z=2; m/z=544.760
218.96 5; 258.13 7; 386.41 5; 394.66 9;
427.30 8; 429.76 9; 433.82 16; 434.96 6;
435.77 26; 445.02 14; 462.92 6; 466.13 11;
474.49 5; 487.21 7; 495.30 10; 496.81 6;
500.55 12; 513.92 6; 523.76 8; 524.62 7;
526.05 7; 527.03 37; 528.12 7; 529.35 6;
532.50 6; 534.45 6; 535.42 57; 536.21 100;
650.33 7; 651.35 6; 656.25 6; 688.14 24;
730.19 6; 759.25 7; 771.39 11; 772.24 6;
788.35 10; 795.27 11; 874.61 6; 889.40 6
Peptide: FAVDEHNTR [0.95]
Mods: none; Molecular formula: C46H69N15O16; Share of listed intensity explained: 43%; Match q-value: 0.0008; Species: Ceratopteris richardii; Measured neutral mass: 1087.505 Da; Order taken from the database: F1-A2, H6-R9
Fragment ions:
218.96  b2
258.13  y2-H2O
386.41  y6^2+
435.77  y7^2+
527.03  y4
528.12  y4 isotope
536.21  precursor-H2O^2+
656.25  y5
771.39  y6
772.24  y6 isotope
795.27  b7-H2O

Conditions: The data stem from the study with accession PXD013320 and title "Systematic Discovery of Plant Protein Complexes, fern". Sampled organism(s): Ceratopteris richardii. The sample: run type: fraction series; material: frond extract; extract: native extract, size exclusion chromatography. Protease for the digest: trypsin. Instrument for these spectra: Orbitrap Fusion. The fragment scans are low resolution (about ±0.5 m/z).